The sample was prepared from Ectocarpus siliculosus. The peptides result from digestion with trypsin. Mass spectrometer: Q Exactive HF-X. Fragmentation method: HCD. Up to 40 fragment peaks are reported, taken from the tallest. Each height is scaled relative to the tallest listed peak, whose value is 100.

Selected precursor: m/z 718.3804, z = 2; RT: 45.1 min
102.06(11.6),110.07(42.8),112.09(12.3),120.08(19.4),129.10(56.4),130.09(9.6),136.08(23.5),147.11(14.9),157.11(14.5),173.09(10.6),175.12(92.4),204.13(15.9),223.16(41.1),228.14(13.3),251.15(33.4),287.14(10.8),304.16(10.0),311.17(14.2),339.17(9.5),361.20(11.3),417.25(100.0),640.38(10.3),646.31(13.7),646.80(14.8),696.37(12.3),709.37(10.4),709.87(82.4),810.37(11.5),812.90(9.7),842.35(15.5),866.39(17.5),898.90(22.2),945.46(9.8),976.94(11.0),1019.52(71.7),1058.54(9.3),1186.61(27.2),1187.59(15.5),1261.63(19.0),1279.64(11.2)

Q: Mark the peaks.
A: 175.12 y1+ | 304.16 y2+ | 417.25 y3+ | 640.38 b5+ | 1019.52 b8+ | 1261.63 b10+ | 157.11 y1-H2O+ | 287.14 y2-NH3+ | 709.37 p-H2O++ | 709.87 p-NH3++ | 102.06 immonium E | 112.09 immonium R-NH3 | 136.08 immonium Y

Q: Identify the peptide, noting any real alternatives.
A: RLLQEYTDIER (confidence 99%)

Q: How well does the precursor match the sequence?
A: Since the calculated m/z is 718.3806, the error works out to -0.3 ppm.

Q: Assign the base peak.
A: The peak at m/z 417.25 is assigned to y3+, which represents the last 3 residues (IER), charge 1+.

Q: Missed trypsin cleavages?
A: 1 skipped, after R1.

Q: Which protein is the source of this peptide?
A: Photosystem II 11 kDa protein (PSB, D8LJ72), residues 190 to 200.